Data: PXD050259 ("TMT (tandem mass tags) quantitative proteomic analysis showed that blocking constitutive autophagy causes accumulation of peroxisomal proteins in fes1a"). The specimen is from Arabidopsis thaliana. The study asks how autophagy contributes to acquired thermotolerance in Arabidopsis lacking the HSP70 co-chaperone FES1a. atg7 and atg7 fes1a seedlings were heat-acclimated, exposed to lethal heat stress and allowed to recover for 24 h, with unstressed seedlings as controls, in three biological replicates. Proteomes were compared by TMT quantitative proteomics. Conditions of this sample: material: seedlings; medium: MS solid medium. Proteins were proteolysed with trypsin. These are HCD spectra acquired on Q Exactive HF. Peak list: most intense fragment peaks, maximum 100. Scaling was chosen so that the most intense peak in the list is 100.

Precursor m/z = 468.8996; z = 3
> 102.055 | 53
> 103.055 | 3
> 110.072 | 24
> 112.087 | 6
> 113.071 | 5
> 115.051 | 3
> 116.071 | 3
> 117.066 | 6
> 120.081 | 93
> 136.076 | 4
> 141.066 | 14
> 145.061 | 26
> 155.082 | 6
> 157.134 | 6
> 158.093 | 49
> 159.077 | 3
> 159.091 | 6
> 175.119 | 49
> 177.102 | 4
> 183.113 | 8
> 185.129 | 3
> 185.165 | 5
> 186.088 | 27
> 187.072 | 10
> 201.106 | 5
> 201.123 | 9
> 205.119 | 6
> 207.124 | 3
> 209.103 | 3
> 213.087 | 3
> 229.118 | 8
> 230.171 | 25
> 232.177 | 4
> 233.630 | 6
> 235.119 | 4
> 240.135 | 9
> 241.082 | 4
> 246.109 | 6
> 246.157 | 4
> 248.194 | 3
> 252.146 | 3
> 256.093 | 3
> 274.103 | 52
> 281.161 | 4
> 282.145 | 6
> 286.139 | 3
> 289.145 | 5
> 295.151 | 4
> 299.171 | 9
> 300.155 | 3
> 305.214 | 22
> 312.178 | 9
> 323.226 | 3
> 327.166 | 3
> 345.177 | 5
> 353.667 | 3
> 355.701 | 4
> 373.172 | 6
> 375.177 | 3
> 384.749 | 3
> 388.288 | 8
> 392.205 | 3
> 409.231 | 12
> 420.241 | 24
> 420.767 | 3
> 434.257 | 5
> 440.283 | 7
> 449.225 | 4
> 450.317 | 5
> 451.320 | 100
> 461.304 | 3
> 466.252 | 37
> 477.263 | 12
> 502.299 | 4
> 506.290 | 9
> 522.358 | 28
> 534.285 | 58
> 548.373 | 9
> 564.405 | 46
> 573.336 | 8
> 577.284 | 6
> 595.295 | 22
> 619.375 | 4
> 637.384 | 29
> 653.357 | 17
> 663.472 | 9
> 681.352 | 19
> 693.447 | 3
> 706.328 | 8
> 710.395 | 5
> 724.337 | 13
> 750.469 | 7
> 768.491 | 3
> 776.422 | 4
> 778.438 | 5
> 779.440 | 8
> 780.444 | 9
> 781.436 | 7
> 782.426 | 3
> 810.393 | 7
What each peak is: 175.119: y1+ +R, 312.178: y2+ +H, 409.231: y3+ +P, 205.119: y3++, 466.252: y4+ +G, 233.630: y4++, 595.295: y5+ +E, 724.337: y6+ +E, 420.241: b1+ +[TMTpro]-N[Deamidated], 477.263: b2+ +G, 534.285: b3+ +G, 681.352: b4+ +F, 810.393: b5+ +E, 158.093: y1-NH3+, 295.151: y2-NH3+, 392.205: y3-NH3+, 449.225: y4-NH3+, 577.284: y5-H2O+, 289.145: y5-H2O++, 706.328: y6-H2O+, 353.667: y6-H2O++, 506.290: a3+, 653.357: a4+, 102.055: immonium E, 110.072: immonium H, 112.087: immonium R-NH3, 120.081: immonium F, 305.214: whole tag
Possible sequences: {"[TMTpro]-N[Deamidated]GGFEEGPHR": 0.99}
Formula: C54[13C]7H90N16[15N]2O20 | Calculated monoisotopic mass: 1403.6754 Da | Bonds covered: 9 of 9 | From protein: F17A17.37 protein (ATHA2-1, Q9SFB1) | Position in protein: 198-207 | Protein's organism: Arabidopsis thaliana | Neutral mass: 1403.677 Da | Order not fixed by the main ion series: none